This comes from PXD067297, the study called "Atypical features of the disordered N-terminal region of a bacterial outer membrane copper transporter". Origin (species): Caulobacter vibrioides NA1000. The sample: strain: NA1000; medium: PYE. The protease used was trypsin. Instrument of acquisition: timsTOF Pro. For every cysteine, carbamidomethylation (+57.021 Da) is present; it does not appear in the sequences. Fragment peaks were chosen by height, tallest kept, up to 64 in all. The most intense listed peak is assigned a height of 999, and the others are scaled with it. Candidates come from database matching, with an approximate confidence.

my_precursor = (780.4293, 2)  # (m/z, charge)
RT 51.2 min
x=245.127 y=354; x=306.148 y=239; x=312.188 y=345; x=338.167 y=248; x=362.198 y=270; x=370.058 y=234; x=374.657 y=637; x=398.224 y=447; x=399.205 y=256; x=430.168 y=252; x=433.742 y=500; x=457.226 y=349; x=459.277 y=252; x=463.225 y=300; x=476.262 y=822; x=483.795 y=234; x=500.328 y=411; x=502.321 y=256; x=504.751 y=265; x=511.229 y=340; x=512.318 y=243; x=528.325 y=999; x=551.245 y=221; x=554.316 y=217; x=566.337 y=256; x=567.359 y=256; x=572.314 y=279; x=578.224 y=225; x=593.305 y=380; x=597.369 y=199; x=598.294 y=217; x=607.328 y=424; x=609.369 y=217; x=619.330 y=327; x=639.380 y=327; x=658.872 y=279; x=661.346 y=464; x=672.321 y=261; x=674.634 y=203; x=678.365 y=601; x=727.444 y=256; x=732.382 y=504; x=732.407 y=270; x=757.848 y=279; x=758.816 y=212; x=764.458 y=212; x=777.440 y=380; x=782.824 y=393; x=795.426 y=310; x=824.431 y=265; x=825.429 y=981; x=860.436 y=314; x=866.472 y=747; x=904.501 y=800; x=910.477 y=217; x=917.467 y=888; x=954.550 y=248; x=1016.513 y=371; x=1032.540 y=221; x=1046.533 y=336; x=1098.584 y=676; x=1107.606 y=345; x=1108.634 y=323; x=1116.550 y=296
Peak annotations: 362.198 = y4; 500.328 = a5; 528.325 = b5; 866.472 = b9-NH3; 904.501 = y10; 954.550 = b10; 1032.540 = y11
What it could be:
1) MILGLQGAVAPFTGGK	35%
2) none of these	65%
Observed mass: 1558.844 Da